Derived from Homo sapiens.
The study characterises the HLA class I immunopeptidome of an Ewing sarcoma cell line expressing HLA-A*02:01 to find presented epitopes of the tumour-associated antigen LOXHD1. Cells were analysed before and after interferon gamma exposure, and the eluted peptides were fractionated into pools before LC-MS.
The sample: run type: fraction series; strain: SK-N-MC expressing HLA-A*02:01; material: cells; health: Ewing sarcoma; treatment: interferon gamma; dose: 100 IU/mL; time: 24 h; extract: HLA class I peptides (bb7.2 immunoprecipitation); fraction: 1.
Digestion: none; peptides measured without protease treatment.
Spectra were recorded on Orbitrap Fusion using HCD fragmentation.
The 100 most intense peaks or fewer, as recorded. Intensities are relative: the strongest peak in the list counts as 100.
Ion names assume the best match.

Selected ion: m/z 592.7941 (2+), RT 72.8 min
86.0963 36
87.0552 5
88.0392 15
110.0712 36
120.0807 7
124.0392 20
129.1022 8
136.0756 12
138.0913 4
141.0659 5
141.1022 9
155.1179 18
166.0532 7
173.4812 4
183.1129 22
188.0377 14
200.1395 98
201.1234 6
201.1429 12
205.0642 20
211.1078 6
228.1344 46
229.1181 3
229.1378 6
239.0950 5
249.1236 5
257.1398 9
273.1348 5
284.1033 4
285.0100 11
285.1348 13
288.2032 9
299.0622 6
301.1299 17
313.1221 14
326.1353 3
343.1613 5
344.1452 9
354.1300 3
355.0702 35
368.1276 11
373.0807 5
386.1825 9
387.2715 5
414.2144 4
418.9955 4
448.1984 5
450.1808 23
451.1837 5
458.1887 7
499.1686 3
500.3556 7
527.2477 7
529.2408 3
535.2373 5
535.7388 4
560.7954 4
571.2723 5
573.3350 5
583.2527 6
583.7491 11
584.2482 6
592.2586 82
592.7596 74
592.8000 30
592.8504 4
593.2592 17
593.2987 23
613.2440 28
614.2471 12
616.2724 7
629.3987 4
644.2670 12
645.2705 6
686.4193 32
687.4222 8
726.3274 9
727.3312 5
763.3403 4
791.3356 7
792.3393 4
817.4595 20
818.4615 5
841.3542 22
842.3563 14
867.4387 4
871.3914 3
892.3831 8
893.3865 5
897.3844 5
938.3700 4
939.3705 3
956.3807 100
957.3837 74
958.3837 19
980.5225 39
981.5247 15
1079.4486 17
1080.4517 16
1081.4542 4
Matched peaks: 288.2032 y2+ +RL; 387.2715 y3+ +V; 500.3556 y4+ +L; 629.3987 y5+ +E; 686.4193 y6+ +G; 817.4595 y7+ +M; 980.5225 y8+ +Y; 205.0642 b2+ +GM(+15.99); 368.1276 b3+ +Y; 499.1686 b4+ +M; 897.3844 b8+; 527.2477 b9++ +R; 141.0659 b2-CH4SO+; 560.7954 prec-CH4SO++; 86.0963 immonium L/I; 136.0756 immonium Y; 687.4222 y6+ iso1; 818.4615 y7+ iso1; 981.5247 y8+ iso1
Potential peptides:
#1 GM(+15.99)YMGELVRL [0.99]
PTMs: oxidation on M2
Formula: C51H85N13O15S2
Theoretical neutral mass: 1183.5730 Da
Error: +0.6 ppm
Intensity explained: 17%
Bonds covered: 8 of 9
From protein: Hexokinase-2 (HK2, P52789)
Position in protein: 299-308
Protein's organism: Homo sapiens
Precursor neutral mass: 1183.574 Da
Order taken from the database: G1-M2
Probably mixed in: NLDDIYHFM(+15.99) (2+, m/z 592.26): 166.0532 y1+; 228.1344 b2+; 313.1221 y2+; 343.1613 b3+; 450.1808 y3+; 458.1887 b4+; 571.2723 b5+; 613.2440 y4+; 726.3274 y5+; 841.3542 y6+; 871.3914 b7+; 956.3807 y7+